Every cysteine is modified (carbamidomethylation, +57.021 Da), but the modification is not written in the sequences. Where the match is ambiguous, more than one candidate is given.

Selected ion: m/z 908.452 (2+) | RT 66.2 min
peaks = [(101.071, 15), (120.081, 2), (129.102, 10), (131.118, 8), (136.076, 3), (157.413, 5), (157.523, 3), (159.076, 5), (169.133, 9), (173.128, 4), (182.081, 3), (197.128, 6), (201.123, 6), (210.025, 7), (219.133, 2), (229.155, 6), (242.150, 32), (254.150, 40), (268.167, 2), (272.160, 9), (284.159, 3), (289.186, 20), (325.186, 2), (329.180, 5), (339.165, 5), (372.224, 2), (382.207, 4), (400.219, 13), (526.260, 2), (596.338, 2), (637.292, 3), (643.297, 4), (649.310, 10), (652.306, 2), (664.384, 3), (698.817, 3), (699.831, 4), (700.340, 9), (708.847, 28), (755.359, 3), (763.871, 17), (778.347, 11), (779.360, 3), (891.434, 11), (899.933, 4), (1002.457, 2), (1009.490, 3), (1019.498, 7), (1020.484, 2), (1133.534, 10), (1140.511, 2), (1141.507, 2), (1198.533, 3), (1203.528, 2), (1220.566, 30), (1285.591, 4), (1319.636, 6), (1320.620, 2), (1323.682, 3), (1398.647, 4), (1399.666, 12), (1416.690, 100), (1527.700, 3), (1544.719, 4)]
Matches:
1. ASLQPVSNQIERCNSL - 99%
Modified residues: only the fixed ones
Theoretical neutral mass: 1814.8945 Da
Backbone bonds with an ion: 11 of 15
From protein: Ubiquitin carboxyl-terminal hydrolase CYLD (CYLD, Q9NQC7)
Taxon: Homo sapiens
Residues the ladder does not order: A1-S2, R12-N14, S15-L16
Ions assigned: y2 219.133, y5 649.310, y6 778.347, y7 891.434, y8 1019.498, y9 1133.534, y10 1220.566, y11 1319.636, y12 1416.690, y12++ 708.847, b2 159.076, b3 272.160, b4 400.219, b6 596.338, y2-H2O 201.123, y8-NH3 1002.457, y10-NH3 1203.528, y12-NH3 1399.666, y12-NH3++ 700.340, y13-H2O++ 763.871, b3-H2O 254.150, b4-H2O 382.207, a4 372.224, p-NH3++ 899.933, int(PV-CO) 169.133, int(PV) 197.128, int(LQ) 242.150, int(PVS) 284.159, int(QPV) 325.186, int(SLQ) 329.180, int(PVSNQ) 526.260, immonium Q 101.071

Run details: Origin (species): Homo sapiens. The sample: material: prefrontal cortex, sarkosyl-insoluble filament extract; clinical group: FTLD-TDP type C; extract: sarkosyl-insoluble, chymotrypsin digest; fraction: 2. enzyme=chymotrypsin. Spectra were recorded on Q Exactive Plus using HCD fragmentation.